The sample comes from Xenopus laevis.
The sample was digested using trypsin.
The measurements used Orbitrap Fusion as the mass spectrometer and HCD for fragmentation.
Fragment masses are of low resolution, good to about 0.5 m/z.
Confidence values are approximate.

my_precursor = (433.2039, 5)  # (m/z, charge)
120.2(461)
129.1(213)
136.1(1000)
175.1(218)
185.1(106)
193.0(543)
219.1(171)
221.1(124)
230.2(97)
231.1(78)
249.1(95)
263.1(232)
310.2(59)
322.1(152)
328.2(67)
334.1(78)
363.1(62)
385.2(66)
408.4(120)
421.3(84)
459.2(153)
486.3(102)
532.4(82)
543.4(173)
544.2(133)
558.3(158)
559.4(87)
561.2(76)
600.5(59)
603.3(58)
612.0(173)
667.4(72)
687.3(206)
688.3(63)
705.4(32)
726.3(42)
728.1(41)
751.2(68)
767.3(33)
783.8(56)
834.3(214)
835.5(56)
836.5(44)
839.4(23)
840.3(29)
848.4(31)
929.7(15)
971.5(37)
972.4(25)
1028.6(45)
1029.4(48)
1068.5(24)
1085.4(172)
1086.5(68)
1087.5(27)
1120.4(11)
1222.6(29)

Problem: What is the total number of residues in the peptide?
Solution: The peptide is 18 residues long.

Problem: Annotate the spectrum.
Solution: 175.1 = y1+ +R, 322.1 = y2+ +F, 459.2 = y3+ +H, 230.2 = y3++, 558.3 = y4+ +V, 687.3 = y5+ +E, 834.3 = y6+ +F, 971.5 = y7+ +H, 486.3 = y7++, 1028.6 = y8+ +G, 1085.4 = y9+ +G, 543.4 = y9++, 1222.6 = y10+ +H, 612.0 = y10++, 408.4 = y10+++, 726.3 = y12++ +TQ, 783.8 = y13++ +D, 848.4 = y14++ +E, 1068.5 = y9-NH3+, 839.4 = y14-H2O++, 219.1 = a2+, 120.2 = immonium F, 136.1 = immonium Y, 688.3 = y5+ iso1, 835.5 = y6+ iso1, 972.4 = y7+ iso1, 1086.5 = y9+ iso1

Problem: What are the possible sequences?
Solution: VFGYEDTQHGGHFEVHFR
Match probability: 0.99

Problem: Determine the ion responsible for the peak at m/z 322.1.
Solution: The signal at m/z 322.1 corresponds to y2+, namely the last 2 residues (FR), charge 1+.